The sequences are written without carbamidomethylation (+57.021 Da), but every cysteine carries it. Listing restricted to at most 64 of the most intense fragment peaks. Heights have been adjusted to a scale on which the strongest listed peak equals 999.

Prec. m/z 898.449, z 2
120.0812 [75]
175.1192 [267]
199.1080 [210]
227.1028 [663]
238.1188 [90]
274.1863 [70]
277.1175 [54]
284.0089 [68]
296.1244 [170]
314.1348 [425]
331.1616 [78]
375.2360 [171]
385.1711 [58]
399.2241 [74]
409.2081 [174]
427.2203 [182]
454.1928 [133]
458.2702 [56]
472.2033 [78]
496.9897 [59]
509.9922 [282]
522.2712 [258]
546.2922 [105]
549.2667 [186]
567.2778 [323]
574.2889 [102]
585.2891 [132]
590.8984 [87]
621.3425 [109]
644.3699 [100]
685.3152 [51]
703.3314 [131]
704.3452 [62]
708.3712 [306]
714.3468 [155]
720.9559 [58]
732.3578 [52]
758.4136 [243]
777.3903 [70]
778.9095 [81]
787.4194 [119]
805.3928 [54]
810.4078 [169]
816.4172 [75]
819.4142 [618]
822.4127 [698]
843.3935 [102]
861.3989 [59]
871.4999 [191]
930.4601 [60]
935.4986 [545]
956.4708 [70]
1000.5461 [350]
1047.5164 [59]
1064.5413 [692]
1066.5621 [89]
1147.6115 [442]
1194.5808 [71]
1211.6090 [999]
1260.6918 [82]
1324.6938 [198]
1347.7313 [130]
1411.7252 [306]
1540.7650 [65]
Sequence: GTPESLFELNSVM(ox)TVR (firm)
Modifications: oxidation on M13
Bonds covered: 14 of 15
Protein match: BPI fold-containing family B member 3 (BPIFB3, P59826)
Location: 369-384
Taxon: Homo sapiens
Precursor neutral mass: 1794.883 Da
Order taken from the database: G1-T2
Peak assignments:
  175.12 y1
  274.19 y2
  375.24 y3
  522.27 y4
  621.34 y5
  708.37 y6
  822.41 y7
  935.50 y8
  1064.54 y9
  1211.61 y10
  1324.69 y11
  1411.73 y12
  1540.77 y13
  819.41 y14²⁺
  385.17 b4
  472.20 b5
  585.29 b6
  732.36 b7
  861.40 b8
  458.27 y4-CH4SO
  644.37 y6-CH4SO
  758.41 y7-CH4SO
  805.39 y7-NH3
  871.50 y8-CH4SO
  1000.55 y9-CH4SO
  1047.52 y9-NH3
  1147.61 y10-CH4SO
  1194.58 y10-NH3
  1260.69 y11-CH4SO
  1347.73 y12-CH4SO
  787.42 y14-CH4SO²⁺
  810.41 y14-H2O²⁺
  238.12 b3-H2O
  454.19 b5-H2O
  567.28 b6-H2O
  714.35 b7-H2O
  843.39 b8-H2O
  956.47 b9-H2O
  199.11 internal TP
  227.10 internal PE
  277.12 internal FE
  296.12 internal PES-H2O
  314.13 internal PES
  427.22 internal PESL
  574.29 internal PESLF
  703.33 internal PESLFE
  120.08 immonium F

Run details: The sample was sourced from Homo sapiens. Peptides were produced with trypsin as the protease. Which fragmentation method? HCD.